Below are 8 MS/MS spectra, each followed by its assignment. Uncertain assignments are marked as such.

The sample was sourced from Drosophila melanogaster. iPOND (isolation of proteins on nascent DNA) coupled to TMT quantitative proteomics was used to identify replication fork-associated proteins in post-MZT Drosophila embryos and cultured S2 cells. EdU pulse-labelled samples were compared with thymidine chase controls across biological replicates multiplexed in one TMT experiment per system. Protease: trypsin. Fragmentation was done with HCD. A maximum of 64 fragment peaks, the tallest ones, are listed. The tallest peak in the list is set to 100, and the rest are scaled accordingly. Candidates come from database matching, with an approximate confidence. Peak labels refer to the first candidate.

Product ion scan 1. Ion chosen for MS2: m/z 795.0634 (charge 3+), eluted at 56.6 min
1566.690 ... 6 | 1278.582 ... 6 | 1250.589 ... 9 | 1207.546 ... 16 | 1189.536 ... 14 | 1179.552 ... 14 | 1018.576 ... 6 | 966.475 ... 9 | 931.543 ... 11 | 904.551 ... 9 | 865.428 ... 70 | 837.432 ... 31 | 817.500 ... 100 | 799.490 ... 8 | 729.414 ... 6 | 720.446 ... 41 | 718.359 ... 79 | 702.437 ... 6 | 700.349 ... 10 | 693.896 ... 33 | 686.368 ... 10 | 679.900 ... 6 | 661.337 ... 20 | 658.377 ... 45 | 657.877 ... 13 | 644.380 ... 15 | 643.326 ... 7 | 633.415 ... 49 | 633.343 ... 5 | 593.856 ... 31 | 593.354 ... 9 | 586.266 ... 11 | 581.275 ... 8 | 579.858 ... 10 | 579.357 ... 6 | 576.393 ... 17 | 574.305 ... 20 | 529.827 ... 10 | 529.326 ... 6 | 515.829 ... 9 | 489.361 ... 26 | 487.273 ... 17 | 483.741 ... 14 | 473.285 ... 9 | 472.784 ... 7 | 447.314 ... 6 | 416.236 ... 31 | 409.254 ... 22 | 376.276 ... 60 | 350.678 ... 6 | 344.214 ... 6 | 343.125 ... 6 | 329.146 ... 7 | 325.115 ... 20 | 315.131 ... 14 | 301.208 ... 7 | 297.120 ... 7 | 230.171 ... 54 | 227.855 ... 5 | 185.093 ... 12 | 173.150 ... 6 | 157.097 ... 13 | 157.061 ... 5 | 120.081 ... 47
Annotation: no ion series assigned
Potential peptides: unassigned

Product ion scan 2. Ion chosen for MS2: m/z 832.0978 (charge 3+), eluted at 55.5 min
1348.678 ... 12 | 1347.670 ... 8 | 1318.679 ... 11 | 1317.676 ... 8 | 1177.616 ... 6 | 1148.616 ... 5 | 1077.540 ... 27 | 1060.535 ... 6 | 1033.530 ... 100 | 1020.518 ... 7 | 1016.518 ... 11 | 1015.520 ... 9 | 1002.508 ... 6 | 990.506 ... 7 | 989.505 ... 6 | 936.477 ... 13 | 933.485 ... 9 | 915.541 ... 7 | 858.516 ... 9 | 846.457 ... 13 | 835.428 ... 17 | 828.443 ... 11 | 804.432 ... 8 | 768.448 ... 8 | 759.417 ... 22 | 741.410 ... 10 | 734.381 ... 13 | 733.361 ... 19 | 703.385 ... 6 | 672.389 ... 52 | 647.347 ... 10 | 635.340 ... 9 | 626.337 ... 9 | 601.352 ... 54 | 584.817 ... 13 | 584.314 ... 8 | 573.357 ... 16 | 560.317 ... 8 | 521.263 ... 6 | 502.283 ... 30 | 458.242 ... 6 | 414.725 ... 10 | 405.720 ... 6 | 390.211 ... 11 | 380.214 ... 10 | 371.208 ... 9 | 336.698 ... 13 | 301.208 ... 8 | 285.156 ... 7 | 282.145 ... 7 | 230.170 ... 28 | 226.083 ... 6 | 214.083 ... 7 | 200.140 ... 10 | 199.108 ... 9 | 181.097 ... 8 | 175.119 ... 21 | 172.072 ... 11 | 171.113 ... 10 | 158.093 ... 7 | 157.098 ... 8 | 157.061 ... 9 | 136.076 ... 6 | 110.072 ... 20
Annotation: y1 +R = 175.12; y4 +GGT = 390.21; y6 +GI = 560.32; y7 +S = 647.35; y8 +S = 734.38; y9 +T = 835.43; y10 +T = 936.48; y11 +P = 1033.53; y14 +GNI = 1317.68; b1 +(+229.16)-A = 301.21; b4 +GGS = 502.28; b5 +V = 601.35; b6 +A = 672.39; b7 +S = 759.42; b8 +S = 846.46; b9 +S = 933.49; b10 +S = 1020.52; b11 +G = 1077.54; b14 +VGN = 1347.67; y1-NH3 = 158.09; y11-H2O = 1015.52; b7-H2O = 741.41; b8-H2O = 828.44; b10-H2O = 1002.51; a5 = 573.36; GV internal = 157.10; VA internal = 171.11; GN internal = 172.07; PT-H2O internal = 181.10; PT internal = 199.11; GNI internal = 285.16; whole tag = 230.17; y11-H2O iso1 = 1016.52; y14 iso1 = 1318.68; b14 iso1 = 1348.68
Potential peptides: {"(+229.16)-AGGSVASSSSGVGNIPTTSSGIGGTR selected as M+1": "confident, 99%"}

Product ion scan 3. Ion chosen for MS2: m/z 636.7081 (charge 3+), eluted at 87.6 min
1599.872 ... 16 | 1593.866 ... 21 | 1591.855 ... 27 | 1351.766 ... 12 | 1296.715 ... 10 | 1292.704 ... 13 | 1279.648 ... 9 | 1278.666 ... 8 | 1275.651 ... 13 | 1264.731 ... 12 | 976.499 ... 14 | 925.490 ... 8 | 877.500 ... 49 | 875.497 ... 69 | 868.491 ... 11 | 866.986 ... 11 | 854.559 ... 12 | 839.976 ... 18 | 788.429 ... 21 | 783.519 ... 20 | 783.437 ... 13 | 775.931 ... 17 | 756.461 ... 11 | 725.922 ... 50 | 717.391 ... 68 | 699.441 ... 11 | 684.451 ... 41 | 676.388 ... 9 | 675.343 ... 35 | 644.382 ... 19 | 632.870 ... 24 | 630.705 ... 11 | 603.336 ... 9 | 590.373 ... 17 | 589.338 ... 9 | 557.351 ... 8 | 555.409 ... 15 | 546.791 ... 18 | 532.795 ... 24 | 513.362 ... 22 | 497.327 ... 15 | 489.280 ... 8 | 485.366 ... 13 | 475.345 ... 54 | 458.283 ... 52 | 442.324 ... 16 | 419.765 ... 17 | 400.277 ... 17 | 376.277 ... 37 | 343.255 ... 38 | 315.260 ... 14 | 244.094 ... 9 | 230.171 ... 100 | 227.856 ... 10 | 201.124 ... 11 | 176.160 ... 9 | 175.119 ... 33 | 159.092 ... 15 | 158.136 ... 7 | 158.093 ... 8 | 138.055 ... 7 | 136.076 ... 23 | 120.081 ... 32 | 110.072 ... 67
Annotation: y1 +K(+229.16) = 376.28; y2 +V = 475.35; y3 +D = 590.37; y9 = 1264.73; y9++ = 632.87; y10 +S = 1351.77; y10++ = 676.39; y11++ +V = 725.92; y12++ +D = 783.44; b1 +(+229.16)-L = 343.26; b2 +D = 458.28; b3 +V = 557.35; b4 +S = 644.38; a1 = 315.26; precursor-H2O+++ = 630.71; whole tag = 230.17
Potential peptides: {"(+229.16)-LDVSPISEIIDVK(+229.16) plus a sodium ion in place of a proton (+21.982 Da), site not determined": "probable, 90%"}

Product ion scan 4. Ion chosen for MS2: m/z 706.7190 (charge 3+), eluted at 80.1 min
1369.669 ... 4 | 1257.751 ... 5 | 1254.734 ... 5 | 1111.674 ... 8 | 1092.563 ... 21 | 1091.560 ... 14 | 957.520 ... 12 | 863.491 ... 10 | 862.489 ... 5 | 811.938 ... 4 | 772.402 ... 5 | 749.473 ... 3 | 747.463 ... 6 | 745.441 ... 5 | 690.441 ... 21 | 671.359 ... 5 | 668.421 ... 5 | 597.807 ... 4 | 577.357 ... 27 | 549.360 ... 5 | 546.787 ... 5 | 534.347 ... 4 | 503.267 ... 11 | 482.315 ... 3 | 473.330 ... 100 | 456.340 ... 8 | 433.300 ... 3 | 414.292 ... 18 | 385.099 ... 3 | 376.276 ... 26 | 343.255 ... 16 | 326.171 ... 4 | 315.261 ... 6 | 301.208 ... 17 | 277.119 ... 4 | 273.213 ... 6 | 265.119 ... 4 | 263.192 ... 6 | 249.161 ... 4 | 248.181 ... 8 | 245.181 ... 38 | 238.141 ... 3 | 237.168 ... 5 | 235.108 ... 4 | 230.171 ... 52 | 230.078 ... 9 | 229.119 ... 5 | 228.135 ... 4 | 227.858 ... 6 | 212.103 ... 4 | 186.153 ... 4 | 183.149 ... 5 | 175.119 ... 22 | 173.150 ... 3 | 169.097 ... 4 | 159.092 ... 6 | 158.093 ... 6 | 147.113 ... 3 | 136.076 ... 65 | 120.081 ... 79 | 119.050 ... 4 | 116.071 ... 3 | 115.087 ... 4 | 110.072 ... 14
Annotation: y1 +K(+229.16) = 376.28; y2 +P = 473.33; y2++ = 237.17; y4 +YI = 749.47; b1 +(+229.16)-A = 301.21; b2 +L = 414.29; b3 +Y = 577.36; b4 +L = 690.44; b5 +G = 747.46; b6 +D = 862.49; b8 +ND = 1091.56; a1 = 273.21; a3 = 549.36; DN internal = 230.08; FE internal = 277.12; imm(F) = 120.08; imm(Y) = 136.08; whole tag = 230.17; b6 iso1 = 863.49; b8 iso1 = 1092.56
Potential peptides: {"(+229.16)-ALYLGDNDFEYIPK(+229.16) selected as M+2": "confident, 99%"}

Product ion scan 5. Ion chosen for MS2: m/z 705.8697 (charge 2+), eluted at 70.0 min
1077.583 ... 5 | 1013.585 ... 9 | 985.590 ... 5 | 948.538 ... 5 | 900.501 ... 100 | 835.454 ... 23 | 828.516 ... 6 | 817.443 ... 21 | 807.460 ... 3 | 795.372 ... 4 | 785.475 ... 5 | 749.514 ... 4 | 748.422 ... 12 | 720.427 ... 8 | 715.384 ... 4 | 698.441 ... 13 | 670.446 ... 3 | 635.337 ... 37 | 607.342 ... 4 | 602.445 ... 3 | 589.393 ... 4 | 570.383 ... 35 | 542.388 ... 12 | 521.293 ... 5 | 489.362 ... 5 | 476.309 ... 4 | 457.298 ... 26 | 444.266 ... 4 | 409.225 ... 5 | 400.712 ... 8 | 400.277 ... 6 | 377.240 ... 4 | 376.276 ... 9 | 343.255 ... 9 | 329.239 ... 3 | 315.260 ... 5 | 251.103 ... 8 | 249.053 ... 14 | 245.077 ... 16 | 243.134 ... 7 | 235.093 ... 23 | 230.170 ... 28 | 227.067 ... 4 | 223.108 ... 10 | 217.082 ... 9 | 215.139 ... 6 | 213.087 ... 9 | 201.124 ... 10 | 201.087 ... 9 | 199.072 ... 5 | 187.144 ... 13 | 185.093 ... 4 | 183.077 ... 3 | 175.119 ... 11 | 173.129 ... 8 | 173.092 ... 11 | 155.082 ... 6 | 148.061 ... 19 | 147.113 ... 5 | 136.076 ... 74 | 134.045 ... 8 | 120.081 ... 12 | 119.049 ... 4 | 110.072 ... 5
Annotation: y1 +E = 148.06; y2 +S = 235.09; b1 +(+229.16)-L = 343.26; b2 +G = 400.28; b3 +G = 457.30; b4 +I = 570.38; b5 +Q = 698.44; b6 +S = 785.48; b7 +D = 900.50; b8 +I = 1013.59; y2-H2O = 217.08; a1 = 315.26; a4 = 542.39; a5 = 670.45; a8 = 985.59; YS-CO internal = 223.11; YS internal = 251.10; imm(Y) = 136.08; whole tag = 230.17
Potential peptides: {"(+229.16)-LGGIQSDIYSE": "confident, 99%"}

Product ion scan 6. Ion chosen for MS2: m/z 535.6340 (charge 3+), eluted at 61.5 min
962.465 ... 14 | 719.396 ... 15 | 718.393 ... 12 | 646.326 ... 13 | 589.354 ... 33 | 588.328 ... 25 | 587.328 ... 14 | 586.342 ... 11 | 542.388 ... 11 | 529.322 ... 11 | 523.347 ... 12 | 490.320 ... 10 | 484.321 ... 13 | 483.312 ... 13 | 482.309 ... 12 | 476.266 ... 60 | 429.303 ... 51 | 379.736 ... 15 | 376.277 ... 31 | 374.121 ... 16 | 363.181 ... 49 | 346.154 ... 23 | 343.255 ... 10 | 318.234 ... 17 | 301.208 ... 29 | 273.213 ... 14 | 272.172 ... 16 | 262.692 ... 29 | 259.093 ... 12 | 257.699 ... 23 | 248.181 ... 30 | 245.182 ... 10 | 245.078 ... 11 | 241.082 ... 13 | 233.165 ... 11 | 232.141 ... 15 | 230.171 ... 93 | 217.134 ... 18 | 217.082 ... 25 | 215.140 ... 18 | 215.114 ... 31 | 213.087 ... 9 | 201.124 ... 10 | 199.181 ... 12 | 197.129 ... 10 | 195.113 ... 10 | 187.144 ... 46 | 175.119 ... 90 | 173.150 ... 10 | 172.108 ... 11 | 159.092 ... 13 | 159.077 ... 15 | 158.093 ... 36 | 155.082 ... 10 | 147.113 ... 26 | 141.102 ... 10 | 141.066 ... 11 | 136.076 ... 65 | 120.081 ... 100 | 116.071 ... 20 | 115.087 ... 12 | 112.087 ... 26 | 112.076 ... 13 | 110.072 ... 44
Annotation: y1 +R = 175.12; y2 +G = 232.14; y3 +M = 363.18; y4 +I = 476.27; y5 +I = 589.35; y6 +E = 718.39; y8 +DE = 962.47; b2 +AK(+229.16) = 429.30; b3 +L = 542.39; b5++ +TD = 379.74; y1-NH3 = 158.09; y2-NH3 = 215.11; y3-NH3 = 346.15; b3-H2O++ = 262.69; DEE internal = 374.12; imm(R-NH3) = 112.09; whole tag = 230.17
Potential peptides: {"AK(+229.16)LTDEEIIMGR": "confident, 99%"}

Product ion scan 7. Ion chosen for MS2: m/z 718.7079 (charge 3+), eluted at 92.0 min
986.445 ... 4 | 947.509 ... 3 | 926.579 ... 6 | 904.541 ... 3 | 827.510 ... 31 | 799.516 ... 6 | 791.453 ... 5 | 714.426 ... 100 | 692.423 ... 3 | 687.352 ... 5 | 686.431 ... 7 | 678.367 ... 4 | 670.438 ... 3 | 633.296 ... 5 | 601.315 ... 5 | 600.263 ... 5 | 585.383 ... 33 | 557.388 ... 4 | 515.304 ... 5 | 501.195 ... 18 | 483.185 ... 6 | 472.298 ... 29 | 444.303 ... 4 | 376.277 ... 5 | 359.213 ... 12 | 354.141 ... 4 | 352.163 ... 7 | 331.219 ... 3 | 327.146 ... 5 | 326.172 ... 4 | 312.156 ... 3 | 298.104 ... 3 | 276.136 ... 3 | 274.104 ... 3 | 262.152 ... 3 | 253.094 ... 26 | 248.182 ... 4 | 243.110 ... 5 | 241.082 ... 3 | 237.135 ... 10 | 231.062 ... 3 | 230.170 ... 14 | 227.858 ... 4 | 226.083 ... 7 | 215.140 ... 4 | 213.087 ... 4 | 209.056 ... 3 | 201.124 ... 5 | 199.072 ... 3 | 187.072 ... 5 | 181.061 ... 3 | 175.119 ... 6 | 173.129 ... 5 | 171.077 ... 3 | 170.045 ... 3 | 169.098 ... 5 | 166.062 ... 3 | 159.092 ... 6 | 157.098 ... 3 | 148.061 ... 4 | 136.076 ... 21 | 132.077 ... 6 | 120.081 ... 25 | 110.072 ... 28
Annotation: y1 +E = 148.06; y4 +HDT = 501.20; y5 +V = 600.26; y9 = 986.45; b1 +(+229.16)-E = 359.21; b2 +L = 472.30; b3 +I = 585.38; b4 +E = 714.43; b5 +I = 827.51; b6 +V = 926.58; y4-H2O = 483.19; a1 = 331.22; a2 = 444.30; a3 = 557.39; a4 = 686.43; a5 = 799.52; SI-CO internal = 173.13; GE internal = 187.07; SI internal = 201.12; VH internal = 237.14; NQ internal = 243.11; HD internal = 253.09; GES internal = 274.10; VHD internal = 352.16; HDT internal = 354.14; imm(H) = 110.07; whole tag = 230.17
Potential peptides: {"(+229.16)-ELIEIVNQGESIVHDTE": "confident, 99%"}

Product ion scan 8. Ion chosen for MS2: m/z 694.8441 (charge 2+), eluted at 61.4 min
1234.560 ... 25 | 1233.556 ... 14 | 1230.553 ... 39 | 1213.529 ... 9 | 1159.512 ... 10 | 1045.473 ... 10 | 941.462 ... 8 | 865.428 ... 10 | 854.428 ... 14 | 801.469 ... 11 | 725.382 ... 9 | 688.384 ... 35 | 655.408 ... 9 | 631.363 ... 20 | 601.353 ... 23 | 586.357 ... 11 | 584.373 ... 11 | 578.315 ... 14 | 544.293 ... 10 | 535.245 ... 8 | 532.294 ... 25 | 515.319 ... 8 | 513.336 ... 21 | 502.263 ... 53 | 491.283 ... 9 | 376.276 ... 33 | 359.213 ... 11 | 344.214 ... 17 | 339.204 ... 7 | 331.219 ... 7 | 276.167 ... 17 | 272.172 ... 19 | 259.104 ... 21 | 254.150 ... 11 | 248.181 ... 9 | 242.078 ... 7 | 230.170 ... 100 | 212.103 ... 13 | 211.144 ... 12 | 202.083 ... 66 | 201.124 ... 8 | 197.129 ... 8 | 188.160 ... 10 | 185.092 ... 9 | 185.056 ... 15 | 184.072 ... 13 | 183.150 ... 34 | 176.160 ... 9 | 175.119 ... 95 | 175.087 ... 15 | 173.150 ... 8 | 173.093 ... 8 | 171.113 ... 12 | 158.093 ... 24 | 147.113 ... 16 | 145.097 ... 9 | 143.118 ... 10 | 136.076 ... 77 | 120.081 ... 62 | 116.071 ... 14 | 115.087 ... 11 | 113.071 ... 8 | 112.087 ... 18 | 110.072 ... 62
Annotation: y1 +R = 175.12; b1 +(+229.16)-N = 344.21; b2 +F = 491.28; b3 +S = 578.32; b4 +F = 725.38; b5 +E = 854.43; b6 +S = 941.46; y1-NH3 = 158.09; imm(R-NH3) = 112.09; imm(F) = 120.08; whole tag = 230.17
Potential peptides: {"(+229.16)-NFSFESASNR selected as M+1": "probable, 85%", "(+229.16)-NFSFESASN(+0.98)R": "unlikely, 15%"}
A deamidated peptide is hard to tell from a heavier isotope of the unmodified one.